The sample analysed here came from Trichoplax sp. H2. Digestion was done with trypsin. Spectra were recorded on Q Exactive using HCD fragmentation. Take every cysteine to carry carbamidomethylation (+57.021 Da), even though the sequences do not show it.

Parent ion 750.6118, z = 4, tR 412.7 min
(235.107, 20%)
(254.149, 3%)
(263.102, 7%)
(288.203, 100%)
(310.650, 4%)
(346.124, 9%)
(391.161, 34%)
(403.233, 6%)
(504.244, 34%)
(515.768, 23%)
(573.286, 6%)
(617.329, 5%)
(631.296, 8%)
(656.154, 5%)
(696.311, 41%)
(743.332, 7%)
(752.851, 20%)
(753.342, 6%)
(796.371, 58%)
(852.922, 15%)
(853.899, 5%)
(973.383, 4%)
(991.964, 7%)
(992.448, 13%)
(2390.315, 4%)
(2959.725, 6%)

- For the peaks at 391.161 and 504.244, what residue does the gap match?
  Taking the difference yields 113.083, in agreement with leucine or isoleucine (L/I), residue mass 113.084.

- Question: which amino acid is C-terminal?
  Arginine (R).

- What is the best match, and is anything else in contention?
  DFQLIGITEDYLSLMDDGGEIRDDLR [very high]

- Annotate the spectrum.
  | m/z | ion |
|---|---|
| 235.107 | a2 |
| 263.102 | b2 |
| 288.203 | y2 |
| 346.124 | internal TED |
| 391.161 | b3 |
| 403.233 | y3 |
| 504.244 | b4 |
| 515.768 | y9++ |
| 573.286 | y10++ |
| 617.329 | b5 |
| 696.311 | y12++ |
| 752.851 | y13++ |
| 796.371 | y14++ |
| 852.922 | y15++ |
| 991.964 | y17++ |

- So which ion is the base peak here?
  Ion y2 is the peak at m/z 288.203: the last 2 residues (LR), charge 1+.